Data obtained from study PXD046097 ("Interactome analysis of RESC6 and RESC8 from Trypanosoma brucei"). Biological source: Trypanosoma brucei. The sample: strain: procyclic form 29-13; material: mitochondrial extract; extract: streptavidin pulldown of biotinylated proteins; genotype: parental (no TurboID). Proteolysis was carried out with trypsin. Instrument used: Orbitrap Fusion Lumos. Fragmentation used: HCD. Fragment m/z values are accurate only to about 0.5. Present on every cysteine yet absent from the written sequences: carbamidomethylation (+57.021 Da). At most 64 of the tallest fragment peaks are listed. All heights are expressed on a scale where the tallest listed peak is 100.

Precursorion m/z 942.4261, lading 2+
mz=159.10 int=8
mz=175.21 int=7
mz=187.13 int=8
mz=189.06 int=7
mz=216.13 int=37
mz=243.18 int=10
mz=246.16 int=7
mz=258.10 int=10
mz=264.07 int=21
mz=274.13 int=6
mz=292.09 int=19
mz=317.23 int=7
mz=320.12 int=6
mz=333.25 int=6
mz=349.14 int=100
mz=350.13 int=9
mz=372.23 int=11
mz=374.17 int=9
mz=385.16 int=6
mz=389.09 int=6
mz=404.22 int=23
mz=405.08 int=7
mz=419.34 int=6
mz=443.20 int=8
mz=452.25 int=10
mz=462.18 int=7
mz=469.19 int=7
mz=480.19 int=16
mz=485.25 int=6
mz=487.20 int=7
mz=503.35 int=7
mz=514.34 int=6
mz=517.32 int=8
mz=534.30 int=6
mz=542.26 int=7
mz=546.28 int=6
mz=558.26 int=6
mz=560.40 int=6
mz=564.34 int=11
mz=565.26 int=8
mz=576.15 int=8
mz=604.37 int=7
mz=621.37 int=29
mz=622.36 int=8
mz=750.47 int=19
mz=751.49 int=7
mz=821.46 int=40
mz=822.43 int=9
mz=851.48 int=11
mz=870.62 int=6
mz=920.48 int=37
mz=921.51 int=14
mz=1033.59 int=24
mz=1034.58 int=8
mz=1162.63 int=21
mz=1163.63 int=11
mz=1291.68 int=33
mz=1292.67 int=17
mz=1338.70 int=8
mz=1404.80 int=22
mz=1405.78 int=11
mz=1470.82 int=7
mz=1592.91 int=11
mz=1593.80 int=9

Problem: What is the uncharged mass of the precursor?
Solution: With 1.00728 as the proton mass, (m/z − 1.00728) × 2 = 1882.838 Da.

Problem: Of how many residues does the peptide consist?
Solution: 17 amino acid residues.

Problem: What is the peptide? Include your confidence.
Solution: CMGMLEEIVAEGCSAVK 0.99

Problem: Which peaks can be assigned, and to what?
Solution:
y2 246.16
a2 264.07
b2-H2O 274.13
b2 292.09
y3 317.23
b3 349.14
b3 M+1 350.13
y4 404.22
y4 M+1 405.08
a4 452.25
b4-H2O 462.18
b4 480.19
y10++ 517.32
y5-H2O 546.28
y5 564.34
y6-NH3 604.37
y6 621.37
y6 M+1 622.36
y7 750.47
y7 M+1 751.49
y8 821.46
y8 M+1 822.43
b7 851.48
y9 920.48
y9 M+1 921.51
y10 1033.59
y10 M+1 1034.58
y11 1162.63
y11 M+1 1163.63
y12 1291.68
y12 M+1 1292.67
y13 1404.80
y13 M+1 1405.78
y15 1592.91
y15 M+1 1593.80